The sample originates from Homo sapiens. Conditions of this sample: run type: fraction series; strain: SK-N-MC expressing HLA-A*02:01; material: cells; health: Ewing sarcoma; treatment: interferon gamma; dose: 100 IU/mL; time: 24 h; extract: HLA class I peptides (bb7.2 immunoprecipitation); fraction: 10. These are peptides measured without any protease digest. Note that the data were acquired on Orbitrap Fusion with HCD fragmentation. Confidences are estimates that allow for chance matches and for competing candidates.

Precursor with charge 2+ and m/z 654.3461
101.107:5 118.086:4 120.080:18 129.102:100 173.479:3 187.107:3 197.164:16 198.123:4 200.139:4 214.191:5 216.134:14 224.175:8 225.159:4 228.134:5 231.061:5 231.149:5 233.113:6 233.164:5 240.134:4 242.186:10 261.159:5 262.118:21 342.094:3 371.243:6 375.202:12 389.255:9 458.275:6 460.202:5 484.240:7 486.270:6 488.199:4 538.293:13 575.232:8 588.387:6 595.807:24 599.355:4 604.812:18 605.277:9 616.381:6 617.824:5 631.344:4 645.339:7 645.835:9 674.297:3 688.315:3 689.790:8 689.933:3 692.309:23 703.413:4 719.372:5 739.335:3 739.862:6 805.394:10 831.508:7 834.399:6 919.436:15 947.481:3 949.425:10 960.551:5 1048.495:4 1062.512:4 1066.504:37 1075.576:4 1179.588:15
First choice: KLFNLSKEDDV, 99%
Modifications: none
Theoretical neutral mass: 1306.6769 Da
Mass error: +0.6 ppm
Intensity explained: 61%
Protein: Small ribosomal subunit protein eS6 (RPS6, P62753)
Organism: Homo sapiens
Observed mass: 1306.678 Da
Order not shown by the fragments: none
Assignments:
101.107 5 a1
118.086 4 y1
120.080 18 imm(F)
129.102 100 ?
173.479 3 ?
187.107 3 ?
197.164 16 ?
198.123 4 int SK-H2O
200.139 4 int NL-CO
214.191 5 a2
216.134 14 int SK
224.175 8 b2-H2O
225.159 4 b2-NH3
228.134 5 int NL
231.061 5 int DD
231.149 5 ?
233.113 6 y2
233.164 5 int LF-CO
240.134 4 ?
242.186 10 b2
261.159 5 int LF
262.118 21 int FN
342.094 3 ?
371.243 6 b3-H2O
375.202 12 int LFN
389.255 9 b3
458.275 6 ?
460.202 5 int SKED
484.240 7 ?
486.270 6 b4-NH3
488.199 4 int KEDD
538.293 13 b9++
575.232 8 ?
588.387 6 a5
595.807 24 b10++
599.355 4 b5-NH3
604.812 18 ?
605.277 9 y5
616.381 6 b5
617.824 5 ?
631.344 4 ?
645.339 7 p-H2O++
645.835 9 p-NH3++
674.297 3 y6-H2O
688.315 3 ?
689.790 8 ?
689.933 3 ?
692.309 23 y6
703.413 4 b6
719.372 5 ?
739.335 3 ?
739.862 6 ?
805.394 10 y7
831.508 7 b7
834.399 6 ?
919.436 15 y8
947.481 3 ?
949.425 10 ?
960.551 5 b8
1048.495 4 y9-H2O
1062.512 4 ?
1066.504 37 y9
1075.576 4 b9
1179.588 15 y10